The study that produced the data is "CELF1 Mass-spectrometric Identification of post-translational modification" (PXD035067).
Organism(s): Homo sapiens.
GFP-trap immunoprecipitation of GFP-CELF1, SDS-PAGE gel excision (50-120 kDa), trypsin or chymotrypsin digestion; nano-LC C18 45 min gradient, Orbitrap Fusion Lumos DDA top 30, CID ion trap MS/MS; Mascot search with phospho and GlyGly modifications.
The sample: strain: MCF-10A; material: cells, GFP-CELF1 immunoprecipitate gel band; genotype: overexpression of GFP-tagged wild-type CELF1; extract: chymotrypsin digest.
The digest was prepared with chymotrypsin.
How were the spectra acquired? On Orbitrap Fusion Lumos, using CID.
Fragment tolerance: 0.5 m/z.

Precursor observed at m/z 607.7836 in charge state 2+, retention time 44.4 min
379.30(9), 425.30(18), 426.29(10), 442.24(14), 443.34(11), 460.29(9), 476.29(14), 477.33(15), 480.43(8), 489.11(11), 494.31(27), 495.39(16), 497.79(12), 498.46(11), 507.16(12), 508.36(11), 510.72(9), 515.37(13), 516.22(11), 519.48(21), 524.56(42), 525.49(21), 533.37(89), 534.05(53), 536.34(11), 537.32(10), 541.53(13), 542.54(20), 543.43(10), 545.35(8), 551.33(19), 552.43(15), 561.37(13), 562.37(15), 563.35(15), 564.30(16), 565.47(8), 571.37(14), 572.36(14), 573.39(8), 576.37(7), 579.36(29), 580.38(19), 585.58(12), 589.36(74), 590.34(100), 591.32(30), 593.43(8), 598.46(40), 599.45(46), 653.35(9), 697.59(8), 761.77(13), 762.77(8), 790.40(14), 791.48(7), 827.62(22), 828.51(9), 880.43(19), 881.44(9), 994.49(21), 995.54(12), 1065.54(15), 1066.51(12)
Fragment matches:
ion	m/z
y6	562.37
y8 +PM	790.40
y11(2+) +SLH	564.30
b4	425.30
b6 +PM	653.35
b9 +GGL	880.43
b10 +N	994.49
b11 +A	1065.54
b11(2+)	533.37
y6-NH3	545.35
a5	494.31
precursor-H2O(2+)	598.46
y8 M+1	791.48
b9 M+1	881.44
b10 M+1	995.54
b11 M+1	1066.51
Plausible peptides:
#1 SSLHPMGGLNAM, probability 0.99
Monoisotopic mass: 1213.5584 Da
Bonds covered: 6 of 11
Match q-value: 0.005
Organism: Homo sapiens
Measured neutral mass: 1213.553 Da
Cleavage: one end was not made by the enzyme